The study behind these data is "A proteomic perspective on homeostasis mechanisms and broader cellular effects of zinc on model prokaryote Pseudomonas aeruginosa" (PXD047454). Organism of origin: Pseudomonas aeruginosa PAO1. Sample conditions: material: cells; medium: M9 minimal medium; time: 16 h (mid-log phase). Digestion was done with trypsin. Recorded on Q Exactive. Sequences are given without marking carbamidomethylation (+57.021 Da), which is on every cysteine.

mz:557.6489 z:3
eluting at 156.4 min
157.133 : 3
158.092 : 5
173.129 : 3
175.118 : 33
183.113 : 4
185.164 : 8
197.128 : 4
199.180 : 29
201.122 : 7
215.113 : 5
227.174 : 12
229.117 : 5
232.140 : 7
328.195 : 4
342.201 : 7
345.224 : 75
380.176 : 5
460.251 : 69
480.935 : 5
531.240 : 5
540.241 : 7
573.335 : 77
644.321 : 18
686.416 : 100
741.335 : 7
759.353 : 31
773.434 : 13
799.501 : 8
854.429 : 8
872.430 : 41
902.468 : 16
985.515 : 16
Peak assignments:
175.118  y1 +R
232.140  y2 +G
345.224  y3 +L
460.251  y4 +D
573.335  y5 +I
686.416  y6 +L
799.501  y7 +I
229.117  b2 +LD
644.321  b6
759.353  b7 +D
380.176  b7^2
872.430  b8 +L
985.515  b9 +I
158.092  y1-NH3
215.113  y2-NH3
328.195  y3-NH3
741.335  b7-H2O
854.429  b8-H2O
201.122  a2
199.180  internal LI-CO
227.174  internal LI
342.201  internal DLI
Assignment: LDKGETDLILIDLGR
Assignment confidence: near certain, 99%
PTMs: none
Molecular formula: C73H127N19O25
Error: -0.1 ppm
Explained intensity: 89%
Cleavages seen: 10 of 14
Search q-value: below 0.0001
From protein: Phosphoribosylformylglycinamidine synthase (purL, Q9HXN2)
Protein positions: 819-833
Organism: Pseudomonas aeruginosa
Measured neutral mass: 1669.925 Da
Residues whose order the peaks leave open: L1-D2, K3-T6